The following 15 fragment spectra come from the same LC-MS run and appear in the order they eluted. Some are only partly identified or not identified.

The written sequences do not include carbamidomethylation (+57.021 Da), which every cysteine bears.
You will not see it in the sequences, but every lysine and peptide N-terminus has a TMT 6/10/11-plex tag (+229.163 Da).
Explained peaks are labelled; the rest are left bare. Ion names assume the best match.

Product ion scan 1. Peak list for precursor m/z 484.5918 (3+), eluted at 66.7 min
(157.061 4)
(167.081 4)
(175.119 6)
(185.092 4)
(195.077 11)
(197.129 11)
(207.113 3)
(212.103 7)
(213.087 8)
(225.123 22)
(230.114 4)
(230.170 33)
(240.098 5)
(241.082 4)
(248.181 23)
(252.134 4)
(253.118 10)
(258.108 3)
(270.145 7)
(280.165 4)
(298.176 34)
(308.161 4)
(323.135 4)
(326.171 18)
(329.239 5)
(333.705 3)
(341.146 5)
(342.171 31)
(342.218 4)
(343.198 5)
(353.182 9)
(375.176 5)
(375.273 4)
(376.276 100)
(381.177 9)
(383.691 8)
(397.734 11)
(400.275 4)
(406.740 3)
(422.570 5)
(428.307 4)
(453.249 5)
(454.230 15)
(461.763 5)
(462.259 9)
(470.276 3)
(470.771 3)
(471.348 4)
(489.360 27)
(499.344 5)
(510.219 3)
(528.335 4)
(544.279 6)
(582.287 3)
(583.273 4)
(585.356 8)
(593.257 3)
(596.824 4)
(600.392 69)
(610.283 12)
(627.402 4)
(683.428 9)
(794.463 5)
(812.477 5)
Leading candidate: no reliable match
Observed mass: 1450.754 Da

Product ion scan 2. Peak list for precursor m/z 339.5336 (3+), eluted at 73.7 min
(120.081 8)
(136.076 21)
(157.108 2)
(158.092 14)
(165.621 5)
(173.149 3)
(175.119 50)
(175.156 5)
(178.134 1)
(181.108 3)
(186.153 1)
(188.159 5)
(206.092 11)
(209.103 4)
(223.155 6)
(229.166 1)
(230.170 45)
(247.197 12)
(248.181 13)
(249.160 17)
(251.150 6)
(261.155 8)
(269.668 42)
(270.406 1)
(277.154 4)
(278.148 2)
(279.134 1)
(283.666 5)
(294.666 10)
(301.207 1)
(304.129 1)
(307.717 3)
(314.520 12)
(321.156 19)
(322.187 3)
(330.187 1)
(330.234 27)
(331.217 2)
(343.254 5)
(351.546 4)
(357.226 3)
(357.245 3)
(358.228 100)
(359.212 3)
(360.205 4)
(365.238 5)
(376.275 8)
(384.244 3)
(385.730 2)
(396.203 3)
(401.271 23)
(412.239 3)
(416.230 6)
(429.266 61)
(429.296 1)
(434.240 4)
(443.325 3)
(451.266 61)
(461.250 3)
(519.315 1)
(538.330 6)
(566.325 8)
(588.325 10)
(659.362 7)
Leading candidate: unknown
Observed mass: 1015.579 Da

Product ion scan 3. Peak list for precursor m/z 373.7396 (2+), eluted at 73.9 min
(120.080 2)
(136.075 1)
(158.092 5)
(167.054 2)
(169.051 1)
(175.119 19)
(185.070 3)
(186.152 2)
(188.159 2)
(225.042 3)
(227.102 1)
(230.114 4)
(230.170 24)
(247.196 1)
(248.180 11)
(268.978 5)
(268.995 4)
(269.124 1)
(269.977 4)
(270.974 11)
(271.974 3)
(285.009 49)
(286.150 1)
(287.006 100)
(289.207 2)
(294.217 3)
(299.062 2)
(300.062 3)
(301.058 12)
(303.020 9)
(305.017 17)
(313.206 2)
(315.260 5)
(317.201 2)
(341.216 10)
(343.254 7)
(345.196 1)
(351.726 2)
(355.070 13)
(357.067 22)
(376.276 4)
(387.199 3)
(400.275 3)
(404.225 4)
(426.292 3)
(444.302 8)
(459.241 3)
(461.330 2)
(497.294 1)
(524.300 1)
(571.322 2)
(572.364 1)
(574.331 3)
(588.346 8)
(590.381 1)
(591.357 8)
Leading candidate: no reliable match
Observed mass: 745.465 Da

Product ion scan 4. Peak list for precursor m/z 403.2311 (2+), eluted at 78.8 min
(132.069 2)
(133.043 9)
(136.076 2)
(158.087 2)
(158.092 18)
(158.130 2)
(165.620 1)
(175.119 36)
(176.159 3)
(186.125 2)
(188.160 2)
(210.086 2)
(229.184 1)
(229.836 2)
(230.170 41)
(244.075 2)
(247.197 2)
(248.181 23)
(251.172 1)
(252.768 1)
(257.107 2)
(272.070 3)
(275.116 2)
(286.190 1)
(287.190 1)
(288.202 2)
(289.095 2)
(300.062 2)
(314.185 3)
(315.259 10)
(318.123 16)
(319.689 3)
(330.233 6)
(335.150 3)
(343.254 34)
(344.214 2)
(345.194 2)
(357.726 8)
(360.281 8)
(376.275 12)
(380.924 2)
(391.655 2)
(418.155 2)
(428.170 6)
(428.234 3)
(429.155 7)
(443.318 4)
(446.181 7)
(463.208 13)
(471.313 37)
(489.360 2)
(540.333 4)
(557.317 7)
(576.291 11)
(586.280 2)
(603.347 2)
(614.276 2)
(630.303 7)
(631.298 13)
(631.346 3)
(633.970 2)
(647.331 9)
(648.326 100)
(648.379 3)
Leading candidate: none found
Observed mass: 804.448 Da

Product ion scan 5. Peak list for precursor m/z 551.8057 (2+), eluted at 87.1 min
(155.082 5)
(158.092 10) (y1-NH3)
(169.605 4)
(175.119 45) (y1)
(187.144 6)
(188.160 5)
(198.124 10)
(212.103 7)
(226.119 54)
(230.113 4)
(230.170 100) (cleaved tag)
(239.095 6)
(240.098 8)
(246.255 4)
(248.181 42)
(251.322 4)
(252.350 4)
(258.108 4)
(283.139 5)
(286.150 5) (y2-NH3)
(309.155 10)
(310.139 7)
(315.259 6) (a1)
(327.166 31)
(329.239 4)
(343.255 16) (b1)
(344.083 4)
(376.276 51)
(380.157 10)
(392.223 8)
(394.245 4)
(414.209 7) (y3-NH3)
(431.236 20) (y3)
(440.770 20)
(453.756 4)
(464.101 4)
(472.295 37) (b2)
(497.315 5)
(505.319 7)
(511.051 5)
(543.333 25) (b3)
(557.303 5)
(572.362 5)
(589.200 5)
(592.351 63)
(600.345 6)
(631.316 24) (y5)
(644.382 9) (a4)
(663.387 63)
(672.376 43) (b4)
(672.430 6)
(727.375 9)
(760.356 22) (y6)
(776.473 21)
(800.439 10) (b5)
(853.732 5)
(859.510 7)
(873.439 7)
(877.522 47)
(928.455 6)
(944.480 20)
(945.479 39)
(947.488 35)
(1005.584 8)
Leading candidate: LEAEQQR [85%]; or something unlisted [15%]
Theoretical neutral mass: 1101.5981 Da; Precursor error: -1.2 ppm; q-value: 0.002; Taxon: Homo sapiens; Observed mass: 1101.597 Da

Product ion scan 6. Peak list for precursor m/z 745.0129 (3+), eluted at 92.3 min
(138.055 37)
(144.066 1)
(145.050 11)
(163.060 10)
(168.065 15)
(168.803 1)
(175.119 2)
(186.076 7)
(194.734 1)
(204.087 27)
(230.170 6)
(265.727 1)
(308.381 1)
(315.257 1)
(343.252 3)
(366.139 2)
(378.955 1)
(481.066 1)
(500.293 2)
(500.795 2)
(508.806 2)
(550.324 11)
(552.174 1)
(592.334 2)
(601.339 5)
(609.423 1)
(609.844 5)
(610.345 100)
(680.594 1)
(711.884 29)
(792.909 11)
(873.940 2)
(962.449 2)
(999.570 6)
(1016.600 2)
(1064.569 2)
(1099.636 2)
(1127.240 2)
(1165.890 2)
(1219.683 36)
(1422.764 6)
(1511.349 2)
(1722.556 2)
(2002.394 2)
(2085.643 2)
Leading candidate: none found
Observed mass: 2232.017 Da

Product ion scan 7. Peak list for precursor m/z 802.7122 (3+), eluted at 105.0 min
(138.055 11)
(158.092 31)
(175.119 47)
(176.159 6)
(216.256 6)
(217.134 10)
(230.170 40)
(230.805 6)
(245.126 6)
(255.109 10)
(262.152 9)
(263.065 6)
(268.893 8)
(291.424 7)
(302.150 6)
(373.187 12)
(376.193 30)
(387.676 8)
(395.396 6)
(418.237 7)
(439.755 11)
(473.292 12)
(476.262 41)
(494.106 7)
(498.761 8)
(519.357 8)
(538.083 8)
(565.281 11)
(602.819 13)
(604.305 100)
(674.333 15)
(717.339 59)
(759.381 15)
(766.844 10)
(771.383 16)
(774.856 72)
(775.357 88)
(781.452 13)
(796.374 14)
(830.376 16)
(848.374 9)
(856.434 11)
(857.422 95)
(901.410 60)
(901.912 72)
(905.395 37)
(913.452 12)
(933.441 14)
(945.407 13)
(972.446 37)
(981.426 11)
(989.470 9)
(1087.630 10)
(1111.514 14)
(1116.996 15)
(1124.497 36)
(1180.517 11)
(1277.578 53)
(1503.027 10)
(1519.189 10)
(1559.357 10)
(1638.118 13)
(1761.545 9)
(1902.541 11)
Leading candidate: unknown
Observed mass: 2405.115 Da

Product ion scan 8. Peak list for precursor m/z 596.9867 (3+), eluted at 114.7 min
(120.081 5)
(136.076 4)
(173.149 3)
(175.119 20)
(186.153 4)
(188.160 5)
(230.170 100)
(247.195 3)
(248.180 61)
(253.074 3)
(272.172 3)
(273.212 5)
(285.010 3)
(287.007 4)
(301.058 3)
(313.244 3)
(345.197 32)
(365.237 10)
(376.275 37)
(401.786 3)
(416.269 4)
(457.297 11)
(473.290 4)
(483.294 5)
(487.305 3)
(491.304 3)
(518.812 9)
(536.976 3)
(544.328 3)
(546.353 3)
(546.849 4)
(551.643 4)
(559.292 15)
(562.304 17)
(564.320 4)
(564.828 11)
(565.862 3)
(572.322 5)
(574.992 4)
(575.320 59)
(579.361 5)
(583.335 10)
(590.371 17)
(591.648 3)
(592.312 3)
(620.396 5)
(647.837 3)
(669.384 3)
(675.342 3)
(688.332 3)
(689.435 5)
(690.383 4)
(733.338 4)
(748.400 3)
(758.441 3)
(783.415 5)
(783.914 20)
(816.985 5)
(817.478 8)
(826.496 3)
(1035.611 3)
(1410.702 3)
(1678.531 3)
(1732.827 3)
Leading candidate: no peptide assigned
Observed mass: 1787.938 Da

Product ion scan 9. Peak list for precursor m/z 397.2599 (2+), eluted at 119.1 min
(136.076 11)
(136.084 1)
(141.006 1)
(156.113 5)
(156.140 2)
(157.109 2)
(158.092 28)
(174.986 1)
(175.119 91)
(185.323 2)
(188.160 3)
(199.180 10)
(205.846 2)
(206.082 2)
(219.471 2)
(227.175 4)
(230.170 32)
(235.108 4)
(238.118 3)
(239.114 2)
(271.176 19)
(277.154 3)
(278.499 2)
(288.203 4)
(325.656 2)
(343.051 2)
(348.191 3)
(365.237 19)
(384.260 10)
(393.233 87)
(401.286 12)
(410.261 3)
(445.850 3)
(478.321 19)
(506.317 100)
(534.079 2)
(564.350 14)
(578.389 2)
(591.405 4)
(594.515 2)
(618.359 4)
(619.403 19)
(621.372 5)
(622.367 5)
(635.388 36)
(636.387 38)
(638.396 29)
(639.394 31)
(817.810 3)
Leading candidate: none found
Observed mass: 792.505 Da

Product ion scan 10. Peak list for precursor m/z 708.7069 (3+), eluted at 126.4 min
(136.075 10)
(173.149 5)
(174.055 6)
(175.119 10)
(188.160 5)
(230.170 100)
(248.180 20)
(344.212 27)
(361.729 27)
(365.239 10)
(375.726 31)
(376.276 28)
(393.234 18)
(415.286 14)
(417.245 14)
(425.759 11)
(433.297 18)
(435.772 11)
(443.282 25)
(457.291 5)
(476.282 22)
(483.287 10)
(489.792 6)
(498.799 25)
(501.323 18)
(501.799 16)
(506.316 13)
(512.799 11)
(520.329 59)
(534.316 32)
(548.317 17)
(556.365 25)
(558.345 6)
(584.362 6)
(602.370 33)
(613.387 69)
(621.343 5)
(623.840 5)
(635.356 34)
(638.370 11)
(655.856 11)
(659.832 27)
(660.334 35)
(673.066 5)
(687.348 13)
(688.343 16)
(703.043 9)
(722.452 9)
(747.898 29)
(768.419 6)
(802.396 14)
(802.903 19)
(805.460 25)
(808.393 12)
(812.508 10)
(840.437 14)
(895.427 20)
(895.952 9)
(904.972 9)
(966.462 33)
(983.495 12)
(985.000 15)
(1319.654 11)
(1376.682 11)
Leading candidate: unknown
Observed mass: 2123.099 Da

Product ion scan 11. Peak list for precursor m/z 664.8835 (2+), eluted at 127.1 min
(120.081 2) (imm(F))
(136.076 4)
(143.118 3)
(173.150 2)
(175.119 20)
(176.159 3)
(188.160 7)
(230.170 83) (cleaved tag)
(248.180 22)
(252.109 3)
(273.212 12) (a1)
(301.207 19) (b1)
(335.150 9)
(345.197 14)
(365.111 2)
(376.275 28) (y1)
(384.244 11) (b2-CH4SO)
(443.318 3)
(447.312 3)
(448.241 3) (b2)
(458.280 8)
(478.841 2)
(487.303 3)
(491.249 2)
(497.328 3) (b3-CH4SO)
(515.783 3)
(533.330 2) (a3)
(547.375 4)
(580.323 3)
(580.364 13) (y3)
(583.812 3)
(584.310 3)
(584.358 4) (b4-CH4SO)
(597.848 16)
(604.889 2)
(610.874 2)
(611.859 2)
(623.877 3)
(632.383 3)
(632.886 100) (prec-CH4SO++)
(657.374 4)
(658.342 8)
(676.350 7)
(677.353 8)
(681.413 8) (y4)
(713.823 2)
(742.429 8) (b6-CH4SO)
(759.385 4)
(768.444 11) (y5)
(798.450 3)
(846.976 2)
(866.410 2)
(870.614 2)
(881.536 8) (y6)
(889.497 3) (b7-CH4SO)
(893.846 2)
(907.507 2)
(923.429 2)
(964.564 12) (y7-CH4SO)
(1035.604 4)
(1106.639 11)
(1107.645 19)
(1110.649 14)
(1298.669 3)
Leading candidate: AM[Oxidation]LSTGFK [80%]; or something unlisted [20%]
Observed mass: 1327.752 Da

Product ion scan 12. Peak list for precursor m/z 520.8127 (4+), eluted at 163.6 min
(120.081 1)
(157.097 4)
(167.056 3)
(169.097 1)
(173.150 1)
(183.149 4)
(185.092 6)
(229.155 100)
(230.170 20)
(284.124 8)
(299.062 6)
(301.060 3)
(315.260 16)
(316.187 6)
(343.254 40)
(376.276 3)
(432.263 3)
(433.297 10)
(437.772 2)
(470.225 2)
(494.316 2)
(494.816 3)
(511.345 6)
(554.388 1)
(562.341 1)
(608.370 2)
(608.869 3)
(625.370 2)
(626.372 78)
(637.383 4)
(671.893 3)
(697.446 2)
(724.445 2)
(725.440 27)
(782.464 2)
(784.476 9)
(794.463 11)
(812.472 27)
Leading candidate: none found
Observed mass: 2079.222 Da

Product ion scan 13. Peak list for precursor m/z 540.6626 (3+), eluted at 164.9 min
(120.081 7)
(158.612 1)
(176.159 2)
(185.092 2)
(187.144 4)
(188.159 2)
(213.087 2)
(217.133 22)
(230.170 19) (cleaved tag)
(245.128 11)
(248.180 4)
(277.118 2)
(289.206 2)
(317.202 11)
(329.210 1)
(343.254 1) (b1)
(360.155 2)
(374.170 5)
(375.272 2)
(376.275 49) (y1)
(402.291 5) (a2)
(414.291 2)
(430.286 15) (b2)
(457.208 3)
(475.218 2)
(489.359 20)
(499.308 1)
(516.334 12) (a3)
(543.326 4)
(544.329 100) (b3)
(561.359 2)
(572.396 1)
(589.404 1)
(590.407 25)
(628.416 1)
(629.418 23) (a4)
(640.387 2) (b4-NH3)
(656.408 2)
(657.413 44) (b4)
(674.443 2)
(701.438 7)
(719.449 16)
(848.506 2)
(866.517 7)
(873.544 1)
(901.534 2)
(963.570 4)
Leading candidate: LSNLM[Oxidation]NLGRK [60%]; or something unlisted [40%]
Observed mass: 1618.966 Da

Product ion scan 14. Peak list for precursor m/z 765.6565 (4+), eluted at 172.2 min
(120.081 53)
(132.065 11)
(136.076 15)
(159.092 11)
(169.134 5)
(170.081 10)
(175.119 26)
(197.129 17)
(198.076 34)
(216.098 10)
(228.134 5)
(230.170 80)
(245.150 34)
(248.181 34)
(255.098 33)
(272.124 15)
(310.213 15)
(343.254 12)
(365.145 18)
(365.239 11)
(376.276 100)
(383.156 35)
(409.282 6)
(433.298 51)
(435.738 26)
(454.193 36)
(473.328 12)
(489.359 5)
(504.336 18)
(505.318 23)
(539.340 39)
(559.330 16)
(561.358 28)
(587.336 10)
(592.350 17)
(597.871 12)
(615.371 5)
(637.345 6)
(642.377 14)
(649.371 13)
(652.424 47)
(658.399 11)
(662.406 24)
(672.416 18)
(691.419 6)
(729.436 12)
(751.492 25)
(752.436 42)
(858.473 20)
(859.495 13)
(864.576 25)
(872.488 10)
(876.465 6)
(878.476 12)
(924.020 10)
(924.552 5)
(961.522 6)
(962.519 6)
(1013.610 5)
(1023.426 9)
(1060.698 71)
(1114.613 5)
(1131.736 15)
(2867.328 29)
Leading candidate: no peptide assigned
Observed mass: 3058.597 Da

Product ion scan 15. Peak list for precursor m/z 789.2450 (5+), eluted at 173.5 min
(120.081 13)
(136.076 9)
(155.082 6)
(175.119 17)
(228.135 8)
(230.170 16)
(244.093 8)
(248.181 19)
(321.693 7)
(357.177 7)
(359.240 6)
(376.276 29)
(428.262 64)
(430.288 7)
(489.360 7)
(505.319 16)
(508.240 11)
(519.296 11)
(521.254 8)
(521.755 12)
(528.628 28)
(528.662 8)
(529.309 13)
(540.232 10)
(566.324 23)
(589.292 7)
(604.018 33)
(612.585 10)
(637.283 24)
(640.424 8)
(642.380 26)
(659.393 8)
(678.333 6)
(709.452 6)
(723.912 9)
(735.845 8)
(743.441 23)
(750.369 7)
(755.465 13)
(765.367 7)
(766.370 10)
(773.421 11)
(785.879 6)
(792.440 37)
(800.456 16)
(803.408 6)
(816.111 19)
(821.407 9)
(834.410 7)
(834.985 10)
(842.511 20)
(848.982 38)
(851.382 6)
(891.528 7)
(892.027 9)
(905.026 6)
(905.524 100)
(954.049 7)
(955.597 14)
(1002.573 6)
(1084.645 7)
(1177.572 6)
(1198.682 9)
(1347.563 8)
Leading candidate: not identified
Observed mass: 3941.189 Da

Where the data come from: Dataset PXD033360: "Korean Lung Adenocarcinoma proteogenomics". The analysed material came from Homo sapiens. Recorded for this sample: material: lung tissue; clinical group: never-smoker lung adenocarcinoma without EGFR or ALK alteration; extract: tryptic peptides, high-pH reversed-phase fraction, global proteome; fraction: 18. Proteolysis: trypsin. Acquisition: HCD on Q Exactive.